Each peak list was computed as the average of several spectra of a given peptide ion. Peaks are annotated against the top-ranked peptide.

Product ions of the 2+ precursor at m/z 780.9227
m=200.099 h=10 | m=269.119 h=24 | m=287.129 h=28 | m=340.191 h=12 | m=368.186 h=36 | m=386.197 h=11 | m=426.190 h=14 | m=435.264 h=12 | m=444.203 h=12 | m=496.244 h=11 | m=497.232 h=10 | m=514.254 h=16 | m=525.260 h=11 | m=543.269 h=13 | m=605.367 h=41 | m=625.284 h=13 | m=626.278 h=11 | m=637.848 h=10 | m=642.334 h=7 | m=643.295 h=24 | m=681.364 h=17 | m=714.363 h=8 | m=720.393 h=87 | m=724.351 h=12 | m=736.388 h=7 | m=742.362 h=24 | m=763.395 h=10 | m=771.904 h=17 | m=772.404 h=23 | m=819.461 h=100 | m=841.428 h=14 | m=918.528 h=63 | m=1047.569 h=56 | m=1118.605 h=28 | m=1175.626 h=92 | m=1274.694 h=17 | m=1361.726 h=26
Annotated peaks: 435.264 (y(3) +FLR) | 605.367 (y(5) +GL) | 720.393 (y(6) +N[Deamidated]) | 819.461 (y(7) +V) | 918.528 (y(8) +V) | 1047.569 (y(9) +E) | 1118.605 (y(10) +A) | 1175.626 (y(11) +G) | 1274.694 (y(12) +V) | 637.848 (y(12)^2) | 1361.726 (y(13) +S) | 681.364 (y(13)^2) | 200.099 (b(2) +AQ) | 287.129 (b(3) +S) | 386.197 (b(4) +V) | 514.254 (b(6) +GA) | 643.295 (b(7) +E) | 742.362 (b(8) +V) | 841.428 (b(9) +V) | 736.388 (y(14)-18^2) | 269.119 (b(3)-18) | 368.186 (b(4)-18) | 426.190 (b(5)-17) | 496.244 (b(6)-18) | 497.232 (b(6)-17) | 625.284 (b(7)-18) | 724.351 (b(8)-18) | 714.363 (a(8)) | 771.904 (parent-18^2) | 772.404 (parent-17^2) | 626.278 (b(7)-18+i)
Best match: AQSVGAEVVN[Deamidated]GLFLR
Confidence: 0.99
Mods: deamidation on N10; Elemental formula: C69H113N19O22; Matched intensity: 93%; Cleavages seen: 10 of 14; Order taken from the database: A1-Q2, G11-L12, F13-R15

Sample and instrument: Sample: Zea mays. Tandem mass spectra were obtained by CID.